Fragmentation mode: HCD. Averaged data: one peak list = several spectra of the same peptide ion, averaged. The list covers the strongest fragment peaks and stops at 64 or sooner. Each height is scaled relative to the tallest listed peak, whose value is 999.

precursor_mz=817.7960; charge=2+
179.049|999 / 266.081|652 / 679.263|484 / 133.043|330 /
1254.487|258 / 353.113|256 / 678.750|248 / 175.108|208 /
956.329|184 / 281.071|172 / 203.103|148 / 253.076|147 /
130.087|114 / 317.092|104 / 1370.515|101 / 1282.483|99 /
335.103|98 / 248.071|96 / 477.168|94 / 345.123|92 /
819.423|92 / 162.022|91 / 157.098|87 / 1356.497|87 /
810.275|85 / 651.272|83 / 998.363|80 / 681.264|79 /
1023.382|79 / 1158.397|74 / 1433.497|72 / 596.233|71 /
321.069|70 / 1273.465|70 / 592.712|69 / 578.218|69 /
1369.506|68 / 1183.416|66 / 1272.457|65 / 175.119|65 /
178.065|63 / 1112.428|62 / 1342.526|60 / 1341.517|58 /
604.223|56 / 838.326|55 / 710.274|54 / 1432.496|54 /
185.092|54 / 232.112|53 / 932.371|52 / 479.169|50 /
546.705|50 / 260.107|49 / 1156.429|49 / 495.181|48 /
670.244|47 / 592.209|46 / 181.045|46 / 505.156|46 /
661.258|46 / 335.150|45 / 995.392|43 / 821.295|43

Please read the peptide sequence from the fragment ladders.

Precursor neutral mass is 1633.577 Da (m/z 817.7960, charge state 2+).

y ions, from the C-terminus, starting at water plus a proton (19.018):
y? 179.049: +160.031 = perhaps C + G (order unknown)
y? 266.081: +87.032 = S
y? 353.113: +87.032 = S
y? 956.329: +603.216 = a gap (residues unknown)
y? 1112.428: +156.099 = R
y? 1272.457: +160.029 = perhaps C + G (order unknown)
y? 1432.496: +160.039 = perhaps C + G (order unknown)
Remaining mass between the last y ion and MH+: 202.09 = perhaps A + M, or C + V, or T + T (order unknown)

b series, reading in from the N-terminus, initial value a proton (1.007):
b2 203.103: +202.096 = perhaps A + M, or C + V, or T + T (order unknown)
b? 679.263: +476.160 = a gap (residues unknown)
b? 1023.382: +344.119 = a gap (residues unknown)
b? 1183.416: +160.034 = perhaps C + G (order unknown)
b? 1282.483: +99.067 = V
b? 1369.506: +87.023 = S
(MH+ - H2O) less the final b ion: 247.07 = a gap (residues unknown)

That gives [202.096 Da][160.039 Da][160.029 Da]R[344.119 Da][160.034 Da]VSS[160.031 Da]; these steps do not settle the rest.

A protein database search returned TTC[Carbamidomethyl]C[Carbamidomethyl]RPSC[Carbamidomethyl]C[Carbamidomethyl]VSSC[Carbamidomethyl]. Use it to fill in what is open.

Gap 202.096 -> TT (202.095)
Gap 160.039 -> C[Carbamidomethyl] (160.031)
Gap 160.029 -> C[Carbamidomethyl] (160.031)
Gap 344.119 -> PSC[Carbamidomethyl] (344.115)
Gap 160.034 -> C[Carbamidomethyl] (160.031)
Gap 160.031 -> C[Carbamidomethyl] (160.031)
Calculated mass 1633.578 Da; observed 1633.577 Da.

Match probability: 99%
Fragment ions: 179.049 [y1], 266.081 [y2], 679.263 [b5], 133.043 [immonium C(cam)], 1254.487 [a10], 353.113 [y3], 175.108 [a2], 956.329 [y8], 203.103 [b2], 1370.515 [b11 M+1], 1282.483 [b10], 335.103 [y3-18], 248.071 [y2-18], 477.168 [int. C[Carbamidomethyl]C[Carbamidomethyl]R], 345.123 [b3-18], 651.272 [a5], 1023.382 [b8], 1433.497 [y11 M+1], 321.069 [int. C[Carbamidomethyl]C[Carbamidomethyl]], 1273.465 [y10 M+1], 578.218 [int. TC[Carbamidomethyl]C[Carbamidomethyl]R], 1369.506 [b11], 1183.416 [b9], 1272.457 [y10], 1112.428 [y9], 1342.526 [a11 M+1], 1341.517 [a11], 604.223 [int. PSC[Carbamidomethyl]C[Carbamidomethyl]V], 1432.496 [y11], 185.092 [b2-18], 232.112 [int. C[Carbamidomethyl]V-28], 260.107 [int. C[Carbamidomethyl]V], 592.209 [b9^2+], 505.156 [b4-18], 661.258 [b5-18], 995.392 [a8]